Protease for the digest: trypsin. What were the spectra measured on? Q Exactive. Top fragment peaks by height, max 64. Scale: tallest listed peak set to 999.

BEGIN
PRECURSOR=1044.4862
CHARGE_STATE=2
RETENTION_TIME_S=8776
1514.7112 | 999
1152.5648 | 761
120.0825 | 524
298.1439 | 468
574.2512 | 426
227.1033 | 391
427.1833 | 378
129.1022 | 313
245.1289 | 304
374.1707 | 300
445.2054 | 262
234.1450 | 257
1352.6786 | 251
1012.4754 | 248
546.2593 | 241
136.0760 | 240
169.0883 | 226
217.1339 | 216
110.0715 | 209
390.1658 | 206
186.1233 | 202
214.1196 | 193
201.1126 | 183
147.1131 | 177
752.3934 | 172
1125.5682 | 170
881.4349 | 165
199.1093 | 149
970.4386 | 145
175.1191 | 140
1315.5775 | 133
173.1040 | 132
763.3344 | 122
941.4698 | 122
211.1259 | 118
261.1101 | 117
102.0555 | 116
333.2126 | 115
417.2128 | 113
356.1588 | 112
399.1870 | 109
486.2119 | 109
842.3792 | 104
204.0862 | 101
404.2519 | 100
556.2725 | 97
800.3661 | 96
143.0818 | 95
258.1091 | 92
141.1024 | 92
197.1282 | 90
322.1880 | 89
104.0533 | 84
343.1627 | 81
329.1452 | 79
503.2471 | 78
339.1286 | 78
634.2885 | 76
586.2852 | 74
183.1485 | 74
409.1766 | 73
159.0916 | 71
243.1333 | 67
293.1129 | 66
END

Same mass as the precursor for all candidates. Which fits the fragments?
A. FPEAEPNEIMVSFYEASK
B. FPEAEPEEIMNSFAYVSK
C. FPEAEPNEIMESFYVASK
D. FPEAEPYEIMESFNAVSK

Option D. Matched ions (b and y): 7 for A, 8 for B, 8 for C and 13 for D.

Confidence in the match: firm, 99%
Explained peaks: 147.1131 y1 +K | 234.1450 y2 +S | 333.2126 y3 +V | 404.2519 y4 +A | 752.3934 y7 +SFN | 881.4349 y8 +E | 1012.4754 y9 +M | 1125.5682 y10 +I | 1514.7112 y13 +PYE | 245.1289 b2 +FP | 374.1707 b3 +E | 445.2054 b4 +A | 574.2512 b5 +E | 129.1022 y1-H2O | 356.1588 b3-H2O | 217.1339 a2 | 417.2128 a4 | 546.2593 a5 | 390.1658 int EPY | 427.1833 int PEAE | 503.2471 int PYEI | 634.2885 int PYEIM | 763.3344 int PYEIME | 102.0555 immonium E | 104.0533 immonium M | 120.0825 immonium F | 136.0760 immonium Y